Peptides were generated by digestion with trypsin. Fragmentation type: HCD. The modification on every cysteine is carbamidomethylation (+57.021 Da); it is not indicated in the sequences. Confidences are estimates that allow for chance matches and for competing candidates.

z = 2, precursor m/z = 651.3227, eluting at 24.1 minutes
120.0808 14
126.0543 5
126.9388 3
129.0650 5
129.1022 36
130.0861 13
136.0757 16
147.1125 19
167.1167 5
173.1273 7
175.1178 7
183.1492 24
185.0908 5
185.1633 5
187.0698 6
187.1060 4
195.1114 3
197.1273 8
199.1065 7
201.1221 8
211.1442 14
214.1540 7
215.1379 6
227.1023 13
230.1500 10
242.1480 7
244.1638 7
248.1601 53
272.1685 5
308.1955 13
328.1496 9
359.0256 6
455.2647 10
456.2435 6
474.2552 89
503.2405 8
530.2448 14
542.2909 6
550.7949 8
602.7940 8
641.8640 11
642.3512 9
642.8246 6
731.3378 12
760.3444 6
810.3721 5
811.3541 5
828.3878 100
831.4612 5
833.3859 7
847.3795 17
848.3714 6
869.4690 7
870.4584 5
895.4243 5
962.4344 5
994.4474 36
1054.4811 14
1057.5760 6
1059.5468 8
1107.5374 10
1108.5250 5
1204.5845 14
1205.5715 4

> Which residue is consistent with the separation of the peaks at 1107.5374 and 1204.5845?
The gap is 97.0471, which matches proline (P), residue mass 97.0528.

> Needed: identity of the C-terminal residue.
The residue is lysine (K).

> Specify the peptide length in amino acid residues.
The peptide has 12 residues.

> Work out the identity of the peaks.
147.11 is y1; 248.16 is y2; 474.26 is y4; 760.34 is y7; 847.38 is y8; 994.45 is y9; 1107.54 is y10; 1204.58 is y11; 602.79 is y11++; 195.11 is b2; 308.20 is b3; 455.26 is b4; 542.29 is b5; 828.39 is b8; 1054.48 is b10; 129.10 is y1-H2O; 130.09 is y1-NH3; 230.15 is y2-H2O; 456.24 is y4-H2O; 810.37 is b8-H2O; 811.35 is b8-NH3; 167.12 is a2; 183.15 is internal PI-CO; 199.11 is internal PE-CO; 211.14 is internal PI; 227.10 is internal PE; 328.15 is internal PET; 120.08 is Imm-F

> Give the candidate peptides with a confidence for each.
PPIFSGNDPETK
Conf.: high, 99%

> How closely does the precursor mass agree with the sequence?
Calculated m/z: 651.3222; error: +0.7 ppm.

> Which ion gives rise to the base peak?
Assignment for m/z 828.3878: b8, i.e. the first 8 residues (PPIFSGND), charge 1+.

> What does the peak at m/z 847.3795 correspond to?
The peak at m/z 847.3795 is the ion y8, which here means the last 8 residues (SGNDPETK), charge 1+.